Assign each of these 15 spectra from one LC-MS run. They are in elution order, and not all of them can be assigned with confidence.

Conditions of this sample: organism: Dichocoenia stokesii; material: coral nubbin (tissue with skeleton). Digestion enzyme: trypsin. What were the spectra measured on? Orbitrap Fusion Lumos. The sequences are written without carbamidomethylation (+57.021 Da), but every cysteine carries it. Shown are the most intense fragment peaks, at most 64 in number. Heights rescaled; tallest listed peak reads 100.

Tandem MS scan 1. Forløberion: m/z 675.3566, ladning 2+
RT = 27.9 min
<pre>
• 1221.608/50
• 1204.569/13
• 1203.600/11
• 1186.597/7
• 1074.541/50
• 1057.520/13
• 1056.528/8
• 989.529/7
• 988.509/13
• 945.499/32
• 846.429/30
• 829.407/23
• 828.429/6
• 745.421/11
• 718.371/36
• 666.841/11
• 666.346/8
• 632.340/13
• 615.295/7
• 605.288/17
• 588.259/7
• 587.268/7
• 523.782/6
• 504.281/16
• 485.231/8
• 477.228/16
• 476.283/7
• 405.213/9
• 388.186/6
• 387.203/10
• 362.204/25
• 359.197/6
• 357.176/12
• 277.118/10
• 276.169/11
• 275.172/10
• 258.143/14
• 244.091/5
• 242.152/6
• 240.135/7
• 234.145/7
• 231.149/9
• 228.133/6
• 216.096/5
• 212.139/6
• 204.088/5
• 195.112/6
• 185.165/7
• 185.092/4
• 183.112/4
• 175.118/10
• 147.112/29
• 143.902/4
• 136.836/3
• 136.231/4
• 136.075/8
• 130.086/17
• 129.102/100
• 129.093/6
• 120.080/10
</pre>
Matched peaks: 120.080 -> imm. F; 129.102 -> y1-H2O+; 130.086 -> y1-NH3+; 147.112 -> y1+; 216.096 -> int(SQ); 228.133 -> int(VQ); 242.152 -> int(QL); 244.091 -> int(QN(deam)); 258.143 -> y2-NH3+; 275.172 -> y2+; 276.169 -> b2+; 277.118 -> int(FE); 357.176 -> int(EVQ); 362.204 -> y3+; 387.203 -> b3-H2O+; 388.186 -> b3-NH3+; 405.213 -> b3+; 476.283 -> a4+; 477.228 -> y4+; 485.231 -> int(QLQN(deam)); 504.281 -> b4+; 588.259 -> y5-NH3+; 605.288 -> y5+; 632.340 -> b5+; 666.346 -> precursor-H2O++; 666.841 -> precursor-NH3++; 718.371 -> y6+; 745.421 -> b6+; 829.407 -> y7-NH3+; 846.429 -> y7+; 945.499 -> y8+; 988.509 -> b8+; 1056.528 -> y9-H2O+; 1057.520 -> b9-H2O+; 1074.541 -> y9+; 1203.600 -> b10+; 1221.608 -> y10+
Ranking:
  KFEVQLQN(deam)SQK, 0.99
Molecular formula: C59H96N16O20
Precursor error: -0.0 ppm
Explained intensity: 82%
Observed mass: 1348.699 Da

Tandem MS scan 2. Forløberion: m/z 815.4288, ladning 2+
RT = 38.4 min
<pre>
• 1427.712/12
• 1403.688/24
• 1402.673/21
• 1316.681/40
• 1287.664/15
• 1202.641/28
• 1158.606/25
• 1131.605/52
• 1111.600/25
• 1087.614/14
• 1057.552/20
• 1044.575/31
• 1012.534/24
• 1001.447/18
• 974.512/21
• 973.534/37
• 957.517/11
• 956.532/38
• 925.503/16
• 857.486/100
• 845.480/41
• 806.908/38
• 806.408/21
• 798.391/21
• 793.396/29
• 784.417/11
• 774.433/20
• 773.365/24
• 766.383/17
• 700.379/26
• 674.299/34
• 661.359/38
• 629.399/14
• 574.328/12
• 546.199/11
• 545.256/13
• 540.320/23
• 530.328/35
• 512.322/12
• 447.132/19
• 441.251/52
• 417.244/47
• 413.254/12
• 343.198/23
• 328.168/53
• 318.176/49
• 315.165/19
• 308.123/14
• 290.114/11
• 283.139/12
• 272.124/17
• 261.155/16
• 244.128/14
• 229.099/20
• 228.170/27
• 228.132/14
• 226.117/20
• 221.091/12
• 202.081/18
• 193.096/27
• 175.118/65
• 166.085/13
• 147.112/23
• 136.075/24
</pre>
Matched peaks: no assignments
Ranking: no peptide assigned
Observed mass: 1628.843 Da

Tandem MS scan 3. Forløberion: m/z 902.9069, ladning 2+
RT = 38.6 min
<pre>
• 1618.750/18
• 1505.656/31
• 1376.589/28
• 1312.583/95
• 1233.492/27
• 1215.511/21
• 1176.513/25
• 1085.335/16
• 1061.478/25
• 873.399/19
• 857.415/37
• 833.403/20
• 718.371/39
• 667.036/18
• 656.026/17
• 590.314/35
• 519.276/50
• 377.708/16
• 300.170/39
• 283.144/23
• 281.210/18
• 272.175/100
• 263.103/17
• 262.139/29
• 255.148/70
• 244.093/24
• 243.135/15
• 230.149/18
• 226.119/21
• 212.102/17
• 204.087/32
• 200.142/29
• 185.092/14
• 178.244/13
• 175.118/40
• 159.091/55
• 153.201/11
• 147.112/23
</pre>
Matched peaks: 147.112 -> y1+; 159.091 -> imm. W; 243.135 -> int(LE); 244.093 -> int(N(deam)GA); 262.139 -> y2+; 272.175 -> a2+; 300.170 -> b2+; 519.276 -> y5+; 590.314 -> y6+; 718.371 -> y8+; 833.403 -> y9+; 1061.478 -> y11+; 1176.513 -> y12+; 1376.589 -> y14+
Ranking:
  WLEEADNNN(deam)GAASGLDK, 0.50
  WLEEADNNN(deam)GAASGIDK, 0.50
The I/L forms fit the peaks equally well.
Observed mass: 1803.799 Da

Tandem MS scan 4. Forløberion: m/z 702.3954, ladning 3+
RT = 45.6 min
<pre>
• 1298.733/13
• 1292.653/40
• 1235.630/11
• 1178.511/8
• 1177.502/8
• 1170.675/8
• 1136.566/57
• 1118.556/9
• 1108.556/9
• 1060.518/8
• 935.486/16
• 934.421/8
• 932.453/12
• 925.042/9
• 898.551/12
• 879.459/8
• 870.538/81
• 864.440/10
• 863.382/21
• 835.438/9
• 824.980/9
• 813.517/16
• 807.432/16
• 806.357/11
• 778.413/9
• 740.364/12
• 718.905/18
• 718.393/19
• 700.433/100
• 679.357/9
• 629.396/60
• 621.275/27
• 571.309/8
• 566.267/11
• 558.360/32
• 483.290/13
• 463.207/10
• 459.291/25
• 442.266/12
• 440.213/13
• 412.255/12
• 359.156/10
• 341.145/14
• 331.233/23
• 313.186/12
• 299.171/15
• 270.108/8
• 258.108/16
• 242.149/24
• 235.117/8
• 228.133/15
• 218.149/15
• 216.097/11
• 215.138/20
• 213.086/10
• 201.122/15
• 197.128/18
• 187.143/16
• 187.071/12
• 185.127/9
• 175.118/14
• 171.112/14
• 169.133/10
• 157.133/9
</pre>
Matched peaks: no assignments
Ranking: unassigned
Observed mass: 2104.164 Da

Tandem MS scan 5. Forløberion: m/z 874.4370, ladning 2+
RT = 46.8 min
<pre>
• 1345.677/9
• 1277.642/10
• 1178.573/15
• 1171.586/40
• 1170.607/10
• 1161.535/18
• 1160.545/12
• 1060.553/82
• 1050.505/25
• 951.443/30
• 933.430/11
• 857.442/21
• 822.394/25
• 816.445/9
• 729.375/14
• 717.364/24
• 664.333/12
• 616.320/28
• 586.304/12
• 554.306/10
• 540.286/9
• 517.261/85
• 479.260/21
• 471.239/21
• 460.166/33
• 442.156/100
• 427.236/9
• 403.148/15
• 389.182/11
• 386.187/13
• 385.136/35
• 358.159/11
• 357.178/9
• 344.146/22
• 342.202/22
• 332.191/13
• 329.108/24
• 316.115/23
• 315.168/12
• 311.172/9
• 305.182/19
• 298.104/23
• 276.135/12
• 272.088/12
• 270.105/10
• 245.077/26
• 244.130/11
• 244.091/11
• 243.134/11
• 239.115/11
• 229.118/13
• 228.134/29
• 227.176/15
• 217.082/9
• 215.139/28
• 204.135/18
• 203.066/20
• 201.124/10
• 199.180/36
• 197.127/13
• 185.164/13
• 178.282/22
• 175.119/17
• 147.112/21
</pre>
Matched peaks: 147.112 -> y1+; 185.164 -> a2+; 305.182 -> y3+; 342.202 -> b3+; 357.178 -> int(EVQ); 358.159 -> int(VEE); 471.239 -> b4+; 517.261 -> y5+; 664.333 -> y6+; 822.394 -> y8+; 933.430 -> y9-H2O+; 951.443 -> y9+; 1050.505 -> y10+; 1160.545 -> y11-H2O+; 1161.535 -> y11-NH3+; 1178.573 -> y11+; 1277.642 -> y12+
Ranking:
  LVEEVQVEGTFPDGTK, 0.98
Molecular formula: C77H122N18O28
Precursor error: -4.7 ppm
Explained intensity: 27%
Observed mass: 1746.859 Da

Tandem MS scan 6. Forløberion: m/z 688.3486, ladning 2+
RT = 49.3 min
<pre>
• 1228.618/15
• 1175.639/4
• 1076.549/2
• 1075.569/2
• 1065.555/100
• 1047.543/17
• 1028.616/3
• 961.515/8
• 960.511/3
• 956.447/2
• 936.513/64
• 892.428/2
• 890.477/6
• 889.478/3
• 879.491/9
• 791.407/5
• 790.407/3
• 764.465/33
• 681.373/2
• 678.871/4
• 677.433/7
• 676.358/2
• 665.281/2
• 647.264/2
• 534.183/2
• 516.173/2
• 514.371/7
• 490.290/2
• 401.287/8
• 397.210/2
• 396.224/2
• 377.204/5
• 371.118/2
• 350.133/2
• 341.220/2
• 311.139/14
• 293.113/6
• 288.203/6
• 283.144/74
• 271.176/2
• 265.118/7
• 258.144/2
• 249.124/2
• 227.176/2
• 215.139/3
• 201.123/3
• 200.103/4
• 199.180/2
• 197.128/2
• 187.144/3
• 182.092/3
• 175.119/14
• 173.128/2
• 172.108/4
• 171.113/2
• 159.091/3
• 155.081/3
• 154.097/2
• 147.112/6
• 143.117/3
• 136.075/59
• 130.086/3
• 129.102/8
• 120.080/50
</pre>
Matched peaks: 120.080 -> imm. F; 136.075 -> imm. Y; 175.119 -> y1+; 199.180 -> int(II-CO); 227.176 -> int(II); 265.118 -> int(YE-CO); 271.176 -> y2-NH3+; 283.144 -> a2+; 288.203 -> y2+; 293.113 -> int(YE); 311.139 -> b2+; 350.133 -> int(YEG); 401.287 -> y3+; 514.371 -> y4+; 677.433 -> y5+; 764.465 -> y6+; 879.491 -> y7+; 936.513 -> y8+; 1047.543 -> y9-H2O+; 1065.555 -> y9+; 1228.618 -> y10+
Ranking:
  FYEGDSYIILR, 0.99
Molecular formula: C65H94N14O19
Precursor error: +0.5 ppm
Explained intensity: 79%
Observed mass: 1374.683 Da

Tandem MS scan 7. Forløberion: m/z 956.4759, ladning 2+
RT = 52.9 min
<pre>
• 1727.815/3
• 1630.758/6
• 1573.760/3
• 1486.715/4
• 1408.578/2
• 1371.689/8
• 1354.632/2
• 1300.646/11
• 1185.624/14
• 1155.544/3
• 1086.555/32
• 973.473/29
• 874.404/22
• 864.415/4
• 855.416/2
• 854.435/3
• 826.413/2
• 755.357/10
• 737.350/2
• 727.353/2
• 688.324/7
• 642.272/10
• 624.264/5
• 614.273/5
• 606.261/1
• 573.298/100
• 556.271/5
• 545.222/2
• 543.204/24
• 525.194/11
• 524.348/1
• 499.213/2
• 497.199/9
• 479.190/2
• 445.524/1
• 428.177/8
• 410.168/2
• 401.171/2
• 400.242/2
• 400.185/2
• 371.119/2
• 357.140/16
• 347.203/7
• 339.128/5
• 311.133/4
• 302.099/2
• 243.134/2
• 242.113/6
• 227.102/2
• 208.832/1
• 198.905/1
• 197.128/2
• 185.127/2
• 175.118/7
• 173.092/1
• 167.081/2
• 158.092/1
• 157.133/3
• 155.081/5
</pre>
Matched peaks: no assignments
Ranking: unknown
Observed mass: 1910.937 Da

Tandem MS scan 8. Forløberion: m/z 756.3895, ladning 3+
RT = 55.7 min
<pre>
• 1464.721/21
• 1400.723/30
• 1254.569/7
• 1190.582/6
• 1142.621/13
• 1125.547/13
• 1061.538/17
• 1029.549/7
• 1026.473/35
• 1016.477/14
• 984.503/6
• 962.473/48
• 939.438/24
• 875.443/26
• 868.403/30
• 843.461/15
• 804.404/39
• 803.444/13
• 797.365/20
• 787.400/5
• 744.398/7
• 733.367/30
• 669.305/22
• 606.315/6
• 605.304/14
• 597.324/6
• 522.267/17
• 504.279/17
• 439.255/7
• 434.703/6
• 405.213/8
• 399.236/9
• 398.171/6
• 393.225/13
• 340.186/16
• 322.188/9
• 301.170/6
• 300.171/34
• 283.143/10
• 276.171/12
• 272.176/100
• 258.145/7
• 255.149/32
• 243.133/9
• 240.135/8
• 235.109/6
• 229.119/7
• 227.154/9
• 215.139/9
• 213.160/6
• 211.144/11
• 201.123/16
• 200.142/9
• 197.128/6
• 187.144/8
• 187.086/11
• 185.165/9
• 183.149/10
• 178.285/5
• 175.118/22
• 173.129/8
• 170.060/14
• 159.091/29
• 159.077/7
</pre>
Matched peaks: no assignments
Ranking: unidentified
Observed mass: 2266.147 Da

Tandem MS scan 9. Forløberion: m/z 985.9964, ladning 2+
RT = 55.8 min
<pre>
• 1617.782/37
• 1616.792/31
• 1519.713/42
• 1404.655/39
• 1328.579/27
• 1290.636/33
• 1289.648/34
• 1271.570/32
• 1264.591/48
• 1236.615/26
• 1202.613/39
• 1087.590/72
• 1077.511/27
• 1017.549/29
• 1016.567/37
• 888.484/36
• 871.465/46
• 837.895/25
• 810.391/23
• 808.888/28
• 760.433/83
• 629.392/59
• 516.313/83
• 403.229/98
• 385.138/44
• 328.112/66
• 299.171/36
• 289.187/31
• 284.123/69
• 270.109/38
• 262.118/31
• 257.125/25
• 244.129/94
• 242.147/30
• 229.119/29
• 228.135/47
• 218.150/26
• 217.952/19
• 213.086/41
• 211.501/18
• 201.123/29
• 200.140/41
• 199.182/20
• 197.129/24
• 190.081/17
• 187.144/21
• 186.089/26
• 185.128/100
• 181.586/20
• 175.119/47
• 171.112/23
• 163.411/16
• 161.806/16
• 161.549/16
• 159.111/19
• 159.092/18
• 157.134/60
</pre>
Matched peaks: 157.134 -> a2+; 171.112 -> int(LG); 185.128 -> b2+; 186.089 -> int(NA); 200.140 -> y2-H2O+; 201.123 -> y2-NH3+; 213.086 -> int(PD); 218.150 -> y2+; 228.135 -> int(LN); 242.147 -> int(ALG); 257.125 -> int(QQ); 270.109 -> int(GPD); 289.187 -> y3+; 299.171 -> int(LNA); 328.112 -> int(PDD); 385.138 -> int(GPDD); 403.229 -> y4+; 516.313 -> y5+; 629.392 -> y6+; 760.433 -> y7+; 808.888 -> y15++; 871.465 -> y8-NH3+; 888.484 -> y8+; 1016.567 -> y9+; 1087.590 -> y10+; 1202.613 -> y11+; 1289.648 -> y12+; 1404.655 -> y13+; 1519.713 -> y14+
Ranking:
  LALGPDDSDAQQMLLNAAK, 0.99
Molecular formula: C83H139N23O30S
Precursor error: +0.2 ppm
Explained intensity: 62%
Observed mass: 1969.978 Da

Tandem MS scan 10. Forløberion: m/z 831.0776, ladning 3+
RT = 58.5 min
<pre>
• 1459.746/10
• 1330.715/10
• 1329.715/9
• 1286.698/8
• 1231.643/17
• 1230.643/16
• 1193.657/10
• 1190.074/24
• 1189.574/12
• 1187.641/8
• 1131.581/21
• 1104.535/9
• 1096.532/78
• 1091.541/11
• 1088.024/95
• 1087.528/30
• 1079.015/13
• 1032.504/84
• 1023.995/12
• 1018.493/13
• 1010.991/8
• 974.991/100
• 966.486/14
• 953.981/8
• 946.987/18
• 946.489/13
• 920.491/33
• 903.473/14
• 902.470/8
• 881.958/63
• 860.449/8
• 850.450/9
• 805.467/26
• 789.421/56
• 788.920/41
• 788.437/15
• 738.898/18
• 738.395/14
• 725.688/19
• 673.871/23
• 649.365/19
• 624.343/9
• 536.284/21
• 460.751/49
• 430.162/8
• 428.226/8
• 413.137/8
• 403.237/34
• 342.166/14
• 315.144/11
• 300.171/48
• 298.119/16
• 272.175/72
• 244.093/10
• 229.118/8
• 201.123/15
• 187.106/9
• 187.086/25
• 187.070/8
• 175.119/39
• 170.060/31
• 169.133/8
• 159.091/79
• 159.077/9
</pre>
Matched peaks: 159.077 -> int(GE-CO); 159.091 -> imm. W; 175.119 -> y1+; 187.070 -> int(GE); 201.123 -> int(EV-CO); 229.118 -> int(EV); 244.093 -> int(QD); 272.175 -> a2+; 300.171 -> b2+; 315.144 -> int(WQ); 403.237 -> y6++; 428.226 -> b3+; 460.751 -> y7++; 536.284 -> y4+; 624.343 -> y10++; 649.365 -> y5+; 673.871 -> y11++; 738.395 -> y12++; 738.898 -> y12++ 13C; 788.437 -> y6-NH3+; 788.920 -> y13++; 789.421 -> y13++ 13C; 805.467 -> y6+; 881.958 -> y14++; 903.473 -> y7-NH3+; 920.491 -> y7+; 946.489 -> y15++; 946.987 -> y15++ 13C; 966.486 -> y16-NH3++; 974.991 -> y16++; 1018.493 -> y8-NH3+; 1023.995 -> y17-NH3++; 1032.504 -> y17++; 1087.528 -> y18-H2O++; 1088.024 -> y18-NH3++; 1096.532 -> y18++; 1131.581 -> y9-NH3+; 1189.574 -> y19++; 1190.074 -> y19++ 13C; 1230.643 -> y10-NH3+; 1231.643 -> y10-NH3+ 13C; 1329.715 -> y11-NH3+; 1330.715 -> y11-NH3+ 13C
Ranking:
  IWQDGEWTEVVIDDRLPTYR, 0.99
Molecular formula: C113H167N29O35
Precursor error: -2.8 ppm
Explained intensity: 84%
Observed mass: 2490.211 Da

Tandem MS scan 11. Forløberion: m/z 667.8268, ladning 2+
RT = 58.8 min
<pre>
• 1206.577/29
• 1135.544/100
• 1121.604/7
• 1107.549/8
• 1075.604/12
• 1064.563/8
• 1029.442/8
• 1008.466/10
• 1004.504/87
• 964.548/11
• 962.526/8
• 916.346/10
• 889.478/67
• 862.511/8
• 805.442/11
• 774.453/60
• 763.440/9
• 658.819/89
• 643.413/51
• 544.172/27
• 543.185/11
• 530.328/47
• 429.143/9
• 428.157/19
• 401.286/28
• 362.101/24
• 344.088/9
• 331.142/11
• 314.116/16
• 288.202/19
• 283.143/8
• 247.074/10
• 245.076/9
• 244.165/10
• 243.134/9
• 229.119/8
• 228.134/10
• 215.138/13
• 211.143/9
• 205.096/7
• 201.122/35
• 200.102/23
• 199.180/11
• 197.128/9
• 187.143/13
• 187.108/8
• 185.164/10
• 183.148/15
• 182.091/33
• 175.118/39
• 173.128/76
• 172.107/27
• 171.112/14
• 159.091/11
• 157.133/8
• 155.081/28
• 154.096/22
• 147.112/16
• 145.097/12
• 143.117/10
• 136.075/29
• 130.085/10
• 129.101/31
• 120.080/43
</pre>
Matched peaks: no assignments
Ranking: unassigned
Observed mass: 1333.639 Da

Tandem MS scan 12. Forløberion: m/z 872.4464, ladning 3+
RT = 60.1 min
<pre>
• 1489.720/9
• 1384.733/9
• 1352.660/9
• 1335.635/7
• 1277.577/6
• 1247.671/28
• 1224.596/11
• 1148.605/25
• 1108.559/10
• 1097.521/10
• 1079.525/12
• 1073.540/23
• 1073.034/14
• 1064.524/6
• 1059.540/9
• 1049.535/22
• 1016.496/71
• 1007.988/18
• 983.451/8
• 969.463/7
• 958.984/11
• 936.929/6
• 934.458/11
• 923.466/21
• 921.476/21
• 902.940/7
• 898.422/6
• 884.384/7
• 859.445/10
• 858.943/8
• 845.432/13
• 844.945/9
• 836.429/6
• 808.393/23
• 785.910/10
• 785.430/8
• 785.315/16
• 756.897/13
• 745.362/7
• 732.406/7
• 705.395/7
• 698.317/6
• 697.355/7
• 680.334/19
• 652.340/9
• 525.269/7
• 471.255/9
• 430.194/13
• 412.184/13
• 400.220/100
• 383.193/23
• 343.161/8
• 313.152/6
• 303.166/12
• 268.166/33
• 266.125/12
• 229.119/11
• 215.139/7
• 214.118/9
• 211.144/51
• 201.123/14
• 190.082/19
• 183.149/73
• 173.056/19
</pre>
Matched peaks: 173.056 -> y2-NH3+; 183.149 -> int(PL-CO); 190.082 -> y2+; 201.123 -> a2+; 211.144 -> int(PL); 229.119 -> b2+; 266.125 -> int(HQ); 268.166 -> int(PLG); 303.166 -> y3+; 343.161 -> b3+; 383.193 -> y4-NH3+; 400.220 -> y4+; 412.184 -> b4-H2O+; 430.194 -> b4+; 471.255 -> y5+; 525.269 -> b9++; 652.340 -> a6+; 680.334 -> b6+; 756.897 -> b13++; 808.393 -> b7+; 858.943 -> b15++; 859.445 -> b15++ 13C; 921.476 -> b8+; 923.466 -> b16++; 958.984 -> b17++; 1007.988 -> b18-NH3++; 1016.496 -> b18++; 1049.535 -> b9+; 1064.524 -> b19-NH3++; 1073.034 -> b19++; 1073.540 -> b19++ 13C; 1108.559 -> b20++; 1148.605 -> b10+; 1247.671 -> b11+; 1384.733 -> b12+
Ranking:
  DLNSLHQLQVVHQGFEADLAPLGN, 0.99
Molecular formula: C115H179N33O37
Precursor error: +1.3 ppm
Explained intensity: 76%
Observed mass: 2614.317 Da

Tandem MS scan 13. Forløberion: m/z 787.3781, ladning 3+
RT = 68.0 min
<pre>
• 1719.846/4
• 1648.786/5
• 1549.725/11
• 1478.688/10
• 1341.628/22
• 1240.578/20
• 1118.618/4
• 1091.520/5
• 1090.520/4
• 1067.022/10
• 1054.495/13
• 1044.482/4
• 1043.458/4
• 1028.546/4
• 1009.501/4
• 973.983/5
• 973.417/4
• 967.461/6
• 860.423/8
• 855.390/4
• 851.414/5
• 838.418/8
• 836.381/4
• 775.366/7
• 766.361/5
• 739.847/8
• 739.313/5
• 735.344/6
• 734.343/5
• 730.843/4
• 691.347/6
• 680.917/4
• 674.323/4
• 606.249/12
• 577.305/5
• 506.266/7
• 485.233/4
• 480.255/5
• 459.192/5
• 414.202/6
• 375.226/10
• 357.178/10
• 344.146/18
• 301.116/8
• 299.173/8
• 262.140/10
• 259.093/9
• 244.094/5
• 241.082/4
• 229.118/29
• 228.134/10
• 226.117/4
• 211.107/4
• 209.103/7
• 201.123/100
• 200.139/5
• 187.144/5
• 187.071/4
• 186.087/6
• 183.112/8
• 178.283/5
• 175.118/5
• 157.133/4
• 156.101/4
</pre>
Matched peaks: 187.071 -> b2+; 244.094 -> b3+; 301.116 -> b4+; 766.361 -> y14-H2O++; 775.366 -> y14++; 851.414 -> y16-H2O++; 860.423 -> y16++; 1341.628 -> y12+; 1549.725 -> y14+; 1648.786 -> y15+; 1719.846 -> y16+
Ranking:
  EGGGNPKAVHAHPDIEEAAQGM(ox)K picked at isotope +1, 0.35
  EGGGNPKAVHAH(ox)PDIEEAAQGMK picked at isotope +1, 0.10
Localization is not certain.
Observed mass: 2359.112 Da (M+1 peak)

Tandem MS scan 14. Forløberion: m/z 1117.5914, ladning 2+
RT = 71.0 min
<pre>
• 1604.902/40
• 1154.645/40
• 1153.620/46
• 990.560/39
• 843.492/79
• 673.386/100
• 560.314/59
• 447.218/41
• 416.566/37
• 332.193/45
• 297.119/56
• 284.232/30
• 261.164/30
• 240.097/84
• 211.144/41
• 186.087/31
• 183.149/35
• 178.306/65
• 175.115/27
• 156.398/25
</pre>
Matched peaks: 183.149 -> int(PL-CO); 186.087 -> int(QG); 211.144 -> int(PL); 240.097 -> b2-NH3+; 297.119 -> b3-NH3+; 332.193 -> y3+; 447.218 -> y4+; 673.386 -> y6+; 843.492 -> y8+; 990.560 -> y9+; 1153.620 -> y10+; 1604.902 -> y14+
Ranking:
  QQGQTSPLLQYFGILLDQGK, 0.90
Molecular formula: C101H160N26O31
Precursor error: -2.7 ppm
Explained intensity: 67%
Observed mass: 2233.168 Da

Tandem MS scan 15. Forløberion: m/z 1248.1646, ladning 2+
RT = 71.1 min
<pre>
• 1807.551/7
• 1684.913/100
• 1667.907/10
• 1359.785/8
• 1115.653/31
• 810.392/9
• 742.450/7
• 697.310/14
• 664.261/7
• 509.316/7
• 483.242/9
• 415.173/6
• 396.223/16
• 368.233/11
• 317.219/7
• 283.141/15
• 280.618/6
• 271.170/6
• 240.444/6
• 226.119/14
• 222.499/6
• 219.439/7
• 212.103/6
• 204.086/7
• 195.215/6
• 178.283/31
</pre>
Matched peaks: 212.103 -> int(PN); 226.119 -> int(PQ); 283.141 -> int(PQG); 396.223 -> int(PQGI); 415.173 -> b4+; 697.310 -> b7+; 742.450 -> y7+; 810.392 -> b8+; 1115.653 -> y10+; 1359.785 -> y12+; 1667.907 -> y15-NH3+; 1684.913 -> y15+
Ranking:
  IGEDPQGIPNNLMPYILQVAVGR picked at isotope +1, 0.60
Observed mass: 2494.315 Da (M+1 peak)